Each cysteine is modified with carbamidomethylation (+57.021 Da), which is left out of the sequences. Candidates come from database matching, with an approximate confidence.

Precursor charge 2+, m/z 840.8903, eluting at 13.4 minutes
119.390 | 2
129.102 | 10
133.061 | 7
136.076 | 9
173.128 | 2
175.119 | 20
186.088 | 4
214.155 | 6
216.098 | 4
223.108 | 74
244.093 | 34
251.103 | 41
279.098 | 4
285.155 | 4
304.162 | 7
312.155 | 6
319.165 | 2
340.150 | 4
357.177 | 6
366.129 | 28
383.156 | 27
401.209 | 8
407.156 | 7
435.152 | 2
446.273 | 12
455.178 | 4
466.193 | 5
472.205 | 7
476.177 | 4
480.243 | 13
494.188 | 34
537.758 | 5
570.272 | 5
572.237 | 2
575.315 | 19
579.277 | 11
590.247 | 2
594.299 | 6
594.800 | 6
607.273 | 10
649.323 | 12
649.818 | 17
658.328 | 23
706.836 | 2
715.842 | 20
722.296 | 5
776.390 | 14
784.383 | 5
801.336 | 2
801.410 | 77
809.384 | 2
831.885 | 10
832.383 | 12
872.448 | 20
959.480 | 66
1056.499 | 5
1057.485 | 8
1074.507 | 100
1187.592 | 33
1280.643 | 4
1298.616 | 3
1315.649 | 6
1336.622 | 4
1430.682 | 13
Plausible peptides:
#1 SYDQIDSAPEEK(me)ER | moderate, 70%
#2 SYDQIDSAPEEKE(me)R | very weak, 15%
#3 SYDQIDSAPEE(me)KER | very weak, 5%
The fragments leave the site open.
Protein: Elongation factor Tu (tuf, L7VVM9); Protein's organism: Thermoclostridium stercorarium; Measured neutral mass: 1679.766 Da
Matched peaks (top candidate): y1 175.119, y2 304.162, y3 446.273, y4 575.315, y6 801.410, y7 872.448, y8 959.480, y8^2+ 480.243, y9 1074.507, y9^2+ 537.758, y10 1187.592, y10^2+ 594.299, y11 1315.649, y11^2+ 658.328, y12 1430.682, y12^2+ 715.842, b2 251.103, b3 366.129, b4 494.188, b5 607.273, b6 722.296, y6-NH3 784.383, y9-H2O 1056.499, y9-NH3 1057.485, y11-NH3 1298.616, y11-H2O^2+ 649.323, y11-NH3^2+ 649.818, y12-H2O^2+ 706.836, b4-H2O 476.177, b5-NH3 590.247, a2 223.108, a4 466.193, a5 579.277, prec-H2O^2+ 831.885, prec-NH3^2+ 832.383, int(DQ-CO) 216.098, int(DQ) 244.093, int(YD) 279.098, int(DQI) 357.177, int(YDQ) 407.156, int(DQID) 472.205, Imm-Y 136.076, y10^2+ iso1 594.800

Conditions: The sample: organism: SEM1b microbial consortium (Ruminiclostridium thermocellum, Coprothermobacter proteolyticus, Methanothermobacter thermautotrophicus and others); material: cells from culture; medium: spruce cellulose medium; time: 38 h. The proteins had been digested by trypsin. Fragmentation was carried out by HCD, with Q Exactive as the instrument.